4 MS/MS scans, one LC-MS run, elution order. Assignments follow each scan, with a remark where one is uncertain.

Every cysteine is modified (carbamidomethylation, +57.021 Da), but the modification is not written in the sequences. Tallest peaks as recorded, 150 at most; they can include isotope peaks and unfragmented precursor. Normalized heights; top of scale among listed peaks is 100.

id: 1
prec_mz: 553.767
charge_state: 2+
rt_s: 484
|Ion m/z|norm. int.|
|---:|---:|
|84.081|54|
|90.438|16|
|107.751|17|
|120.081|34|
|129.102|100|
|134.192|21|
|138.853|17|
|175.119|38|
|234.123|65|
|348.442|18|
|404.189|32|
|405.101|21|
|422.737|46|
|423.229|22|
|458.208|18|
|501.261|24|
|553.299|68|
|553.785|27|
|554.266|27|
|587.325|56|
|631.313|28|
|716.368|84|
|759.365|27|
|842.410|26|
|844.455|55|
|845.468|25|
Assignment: unidentified

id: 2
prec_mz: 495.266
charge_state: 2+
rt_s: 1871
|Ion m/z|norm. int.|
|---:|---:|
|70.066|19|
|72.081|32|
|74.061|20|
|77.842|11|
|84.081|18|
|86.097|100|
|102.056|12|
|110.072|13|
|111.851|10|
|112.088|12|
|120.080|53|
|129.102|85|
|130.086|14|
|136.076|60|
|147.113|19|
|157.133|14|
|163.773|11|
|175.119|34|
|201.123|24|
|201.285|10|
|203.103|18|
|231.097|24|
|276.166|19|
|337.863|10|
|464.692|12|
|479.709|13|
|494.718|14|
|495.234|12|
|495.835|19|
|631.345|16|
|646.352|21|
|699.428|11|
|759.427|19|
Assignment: TEIAALDTR (65%)
Peak annotations: 175.119 is y1 +R, 276.166 is y2 +T, 646.352 is y6, 759.427 is y7 +I, 231.097 is b2 +TE, 74.061 is a1, 203.103 is a2, 86.097 is imm. L/I, 102.056 is imm. E, 112.088 is imm. R-NH3

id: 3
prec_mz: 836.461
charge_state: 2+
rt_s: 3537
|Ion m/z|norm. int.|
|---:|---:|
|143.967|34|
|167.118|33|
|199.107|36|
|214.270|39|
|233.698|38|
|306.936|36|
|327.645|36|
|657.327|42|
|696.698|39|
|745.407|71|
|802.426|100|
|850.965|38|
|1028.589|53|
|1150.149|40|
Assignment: LDSTQVLIGPGIETTK (60%)
Peak annotations: 745.407 is y7, 802.426 is y8 +G, 1028.589 is y10 +LI

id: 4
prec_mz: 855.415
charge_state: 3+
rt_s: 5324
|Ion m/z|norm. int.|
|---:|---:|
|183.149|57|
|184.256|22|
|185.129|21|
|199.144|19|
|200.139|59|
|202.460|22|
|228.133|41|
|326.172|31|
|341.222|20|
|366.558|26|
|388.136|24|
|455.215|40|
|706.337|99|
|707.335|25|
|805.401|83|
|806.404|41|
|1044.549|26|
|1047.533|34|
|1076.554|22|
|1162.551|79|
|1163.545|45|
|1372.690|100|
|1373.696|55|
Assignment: unknown

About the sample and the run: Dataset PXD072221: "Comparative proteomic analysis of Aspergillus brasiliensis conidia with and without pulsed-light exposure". This one is from Aspergillus brasiliensis CBS 101740. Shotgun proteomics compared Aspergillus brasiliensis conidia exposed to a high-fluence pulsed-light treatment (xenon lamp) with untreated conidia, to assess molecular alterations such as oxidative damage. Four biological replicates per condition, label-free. Proteins briefly migrated in SDS-PAGE, excised as a single band, cysteines alkylated, trypsin digested; label-free LC-MS/MS on a Q Exactive HF. Protease for the digest: trypsin. The experiment used Q Exactive HF as its mass spectrometer.